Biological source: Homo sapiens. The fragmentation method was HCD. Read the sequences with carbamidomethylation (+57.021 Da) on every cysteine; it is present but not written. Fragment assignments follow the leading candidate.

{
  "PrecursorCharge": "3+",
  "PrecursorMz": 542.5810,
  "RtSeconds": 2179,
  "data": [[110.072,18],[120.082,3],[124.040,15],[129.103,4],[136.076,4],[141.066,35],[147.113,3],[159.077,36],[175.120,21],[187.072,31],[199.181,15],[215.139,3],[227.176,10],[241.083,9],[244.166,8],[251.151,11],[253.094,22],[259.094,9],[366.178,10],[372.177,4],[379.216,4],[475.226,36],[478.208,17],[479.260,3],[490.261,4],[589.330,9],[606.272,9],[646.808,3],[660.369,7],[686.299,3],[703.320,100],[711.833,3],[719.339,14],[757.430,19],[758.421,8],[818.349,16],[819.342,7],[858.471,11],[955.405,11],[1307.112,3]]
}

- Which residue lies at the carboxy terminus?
  Arginine (R).

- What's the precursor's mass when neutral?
  1624.721 Da, obtained as 3 × (m/z − 1.00728).

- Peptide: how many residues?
  Length: 14 residues.

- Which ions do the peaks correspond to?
  - 703.320: y6
- 159.077: a2
- 475.226: y4
- 187.072: b2
- 253.094: int HD
- 175.120: y1
- 110.072: imm. H
- 478.208: y8²⁺
- 818.349: y7
- 199.181: int LL-CO
- 955.405: y8
- 251.151: int LH
- 366.178: int LHD
- 227.176: int LL
- 241.083: int EE-H2O
- 259.094: int EE
- 606.272: y5
- 372.177: int EEL
- 479.260: int LLHD
- 646.808: y11-H2O²⁺
- 711.833: y12-NH3²⁺
- 686.299: y6-NH3

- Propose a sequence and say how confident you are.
  GEEELLHDPMGQDR
Conf.: high
Other candidates: none